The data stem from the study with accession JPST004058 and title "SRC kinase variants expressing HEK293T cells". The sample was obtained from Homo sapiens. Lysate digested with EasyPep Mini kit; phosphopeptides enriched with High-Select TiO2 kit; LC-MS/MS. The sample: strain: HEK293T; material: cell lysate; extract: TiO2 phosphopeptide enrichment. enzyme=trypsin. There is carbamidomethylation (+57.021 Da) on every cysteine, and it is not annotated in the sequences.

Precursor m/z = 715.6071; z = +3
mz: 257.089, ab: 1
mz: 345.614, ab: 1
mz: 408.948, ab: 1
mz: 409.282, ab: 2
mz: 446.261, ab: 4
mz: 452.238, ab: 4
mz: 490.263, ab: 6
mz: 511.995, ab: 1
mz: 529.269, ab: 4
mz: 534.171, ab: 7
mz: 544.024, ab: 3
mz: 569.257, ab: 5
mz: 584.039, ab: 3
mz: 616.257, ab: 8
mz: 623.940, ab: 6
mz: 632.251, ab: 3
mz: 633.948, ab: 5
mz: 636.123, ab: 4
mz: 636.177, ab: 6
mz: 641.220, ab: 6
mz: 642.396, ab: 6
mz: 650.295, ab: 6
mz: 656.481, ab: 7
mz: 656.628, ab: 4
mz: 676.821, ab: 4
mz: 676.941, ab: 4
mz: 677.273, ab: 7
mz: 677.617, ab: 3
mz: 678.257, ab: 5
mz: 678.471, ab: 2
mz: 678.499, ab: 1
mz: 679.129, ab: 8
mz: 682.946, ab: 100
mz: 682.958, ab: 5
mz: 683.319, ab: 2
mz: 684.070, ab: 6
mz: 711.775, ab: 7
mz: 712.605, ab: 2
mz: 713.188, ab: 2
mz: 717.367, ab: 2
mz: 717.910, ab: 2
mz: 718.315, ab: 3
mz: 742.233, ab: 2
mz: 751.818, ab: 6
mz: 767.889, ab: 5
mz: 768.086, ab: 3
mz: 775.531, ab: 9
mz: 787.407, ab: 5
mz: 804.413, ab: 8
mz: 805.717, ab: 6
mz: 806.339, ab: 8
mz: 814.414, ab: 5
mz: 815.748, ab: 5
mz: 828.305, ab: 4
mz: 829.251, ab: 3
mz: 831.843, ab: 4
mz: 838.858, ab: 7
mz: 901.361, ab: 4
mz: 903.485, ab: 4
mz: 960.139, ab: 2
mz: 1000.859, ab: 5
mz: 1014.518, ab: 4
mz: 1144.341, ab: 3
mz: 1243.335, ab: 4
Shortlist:
  HS[Phospho]DNPS[Phospho]EEGEVKDDGLEK | 90%
PTMs: phosphorylation on S2 and phosphorylation on S6
Theoretical neutral mass: 2143.7984 Da
Cleavages seen: 4 of 17
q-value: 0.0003
Residues whose order the peaks leave open: H1-N4, P5-E10, K12-D14, G15-K18
What each peak is:
y4	446.261
y8(2+)	452.238
precursor-H3PO4(3+)	682.946
y7	804.413
y14(2+)	806.339
b7-H3PO4	829.251
y8	903.485
y9-H2O	1014.518
b10-H3PO4	1144.341